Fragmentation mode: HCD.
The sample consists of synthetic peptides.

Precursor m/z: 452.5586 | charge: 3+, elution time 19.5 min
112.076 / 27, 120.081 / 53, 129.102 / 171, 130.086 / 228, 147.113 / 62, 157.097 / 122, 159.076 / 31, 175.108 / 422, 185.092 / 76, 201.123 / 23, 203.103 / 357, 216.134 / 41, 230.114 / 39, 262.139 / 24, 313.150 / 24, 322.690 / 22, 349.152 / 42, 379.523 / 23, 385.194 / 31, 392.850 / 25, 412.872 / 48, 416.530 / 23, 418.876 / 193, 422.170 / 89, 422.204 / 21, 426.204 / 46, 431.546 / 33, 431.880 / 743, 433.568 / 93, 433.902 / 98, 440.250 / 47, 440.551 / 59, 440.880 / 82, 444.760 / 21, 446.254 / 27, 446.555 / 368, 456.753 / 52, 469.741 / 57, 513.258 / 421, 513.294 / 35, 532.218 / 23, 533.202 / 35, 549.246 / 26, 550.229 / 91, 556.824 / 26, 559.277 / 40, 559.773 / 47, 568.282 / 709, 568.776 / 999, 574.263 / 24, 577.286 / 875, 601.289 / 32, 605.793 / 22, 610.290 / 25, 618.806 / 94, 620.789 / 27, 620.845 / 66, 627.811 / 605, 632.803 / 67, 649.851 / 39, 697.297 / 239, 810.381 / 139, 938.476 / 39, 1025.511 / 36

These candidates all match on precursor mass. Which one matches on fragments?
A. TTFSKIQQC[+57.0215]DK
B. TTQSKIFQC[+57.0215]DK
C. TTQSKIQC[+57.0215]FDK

(B)

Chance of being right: 99%
Marked peaks:
* 120.08 = immonium F
* 129.10 = y1-H2O
* 130.09 = y1-NH3
* 147.11 = y1
* 175.11 = a2
* 185.09 = b2-H2O
* 203.10 = b2
* 216.13 = int SK
* 230.11 = int TQ
* 262.14 = y2
* 313.15 = b3-H2O
* 349.15 = y5++
* 385.19 = y9+++
* 418.88 = y10+++
* 422.17 = y3
* 446.56 = prec-H2O+++
* 469.74 = y7++
* 513.26 = y8++
* 532.22 = y4-H2O
* 533.20 = y4-NH3
* 549.25 = int IFQC[+57.0215]
* 550.23 = y4
* 568.28 = y9-H2O++
* 568.78 = y9-NH3++
* 577.29 = y9++
* 618.81 = y10-H2O++
* 627.81 = y10++
* 697.30 = y5
* 810.38 = y6
* 938.48 = y7
* 1025.51 = y8